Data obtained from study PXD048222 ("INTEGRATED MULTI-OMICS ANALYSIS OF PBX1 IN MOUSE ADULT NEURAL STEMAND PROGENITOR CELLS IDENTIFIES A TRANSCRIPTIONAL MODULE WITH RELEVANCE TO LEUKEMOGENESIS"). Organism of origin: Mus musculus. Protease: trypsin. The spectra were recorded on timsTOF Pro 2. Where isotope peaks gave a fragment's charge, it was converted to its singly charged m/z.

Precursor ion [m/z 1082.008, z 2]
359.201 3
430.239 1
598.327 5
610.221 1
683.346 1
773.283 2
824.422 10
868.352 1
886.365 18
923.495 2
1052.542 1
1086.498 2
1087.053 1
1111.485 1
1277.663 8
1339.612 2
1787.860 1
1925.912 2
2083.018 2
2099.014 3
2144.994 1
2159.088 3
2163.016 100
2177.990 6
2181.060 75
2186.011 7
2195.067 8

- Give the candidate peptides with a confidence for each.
  DM(ox)ISM(ox)YLPGAEVPEPAAPSR 99%

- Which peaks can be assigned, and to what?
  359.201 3 y3
430.239 1 y4
598.327 5 y6
610.221 1 b5
683.346 1 unknown
773.283 2 b6
824.422 10 y8
868.352 1 b7-H2O
886.365 18 b7
923.495 2 y9
1052.542 1 y10
1086.498 2 unknown
1087.053 1 unknown
1111.485 1 b10
1277.663 8 y13
1339.612 2 b12
1787.860 1 y17
1925.912 2 unknown
2083.018 2 unknown
2099.014 3 unknown
2144.994 1 unknown
2159.088 3 unknown
2163.016 100 parent
2177.990 6 unknown
2181.060 75 unknown
2186.011 7 unknown
2195.067 8 unknown

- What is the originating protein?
  Transcription factor SOX-2 (Sox2, P48432), residues 274 to 293.

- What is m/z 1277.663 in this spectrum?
  m/z 1277.663 is identified as y13, representing the last 13 residues (PGAEVPEPAAPSR), charge 1+.

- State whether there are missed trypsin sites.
  No site was missed.